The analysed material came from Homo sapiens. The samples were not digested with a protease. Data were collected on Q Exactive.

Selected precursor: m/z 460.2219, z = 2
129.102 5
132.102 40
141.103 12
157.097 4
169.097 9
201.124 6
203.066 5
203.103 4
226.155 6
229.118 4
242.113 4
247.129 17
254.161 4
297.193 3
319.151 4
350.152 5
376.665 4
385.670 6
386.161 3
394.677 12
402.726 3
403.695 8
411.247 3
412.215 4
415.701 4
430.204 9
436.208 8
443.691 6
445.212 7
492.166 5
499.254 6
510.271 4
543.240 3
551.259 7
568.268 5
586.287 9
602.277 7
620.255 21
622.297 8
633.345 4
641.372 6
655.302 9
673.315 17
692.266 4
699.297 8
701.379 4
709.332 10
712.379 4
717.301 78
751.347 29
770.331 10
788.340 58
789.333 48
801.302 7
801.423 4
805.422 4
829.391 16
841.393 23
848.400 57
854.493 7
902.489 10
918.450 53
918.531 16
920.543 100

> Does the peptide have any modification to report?
No, nothing to report.

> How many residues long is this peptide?
Residue count: 9.

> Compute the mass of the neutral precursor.
A neutral mass of 918.429 Da follows from (m/z − 1.00728) × 2.

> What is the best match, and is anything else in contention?
1. APKDSSSDL (99%)

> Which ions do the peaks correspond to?
132.102: y(1) | 141.103: a(2) | 169.097: b(2) | 229.118: y(2)-H2O | 247.129: y(2) | 297.193: b(3) | 385.670: b(8)-H2O++ | 386.161: b(8)-NH3++ | 394.677: b(8)++ | 412.215: b(4) | 415.701: y(8)-H2O++ | 499.254: b(5) | 568.268: b(6)-H2O | 586.287: b(6) | 602.277: int. PKDSSS | 655.302: b(7)-H2O | 673.315: b(7) | 751.347: y(7) | 770.331: b(8)-H2O | 788.340: b(8) | 848.400: y(8)

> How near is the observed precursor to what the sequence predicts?
The calculated m/z is 460.2220, so the error is -0.2 ppm.

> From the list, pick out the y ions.
y1, y2, y7 and y8.

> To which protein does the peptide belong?
Activity-dependent neuroprotector homeobox protein 2 (ADNP2, Q6IQ32), residues 941 to 949.

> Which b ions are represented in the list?
b2, b3, b4, b5, b6, b7 and b8.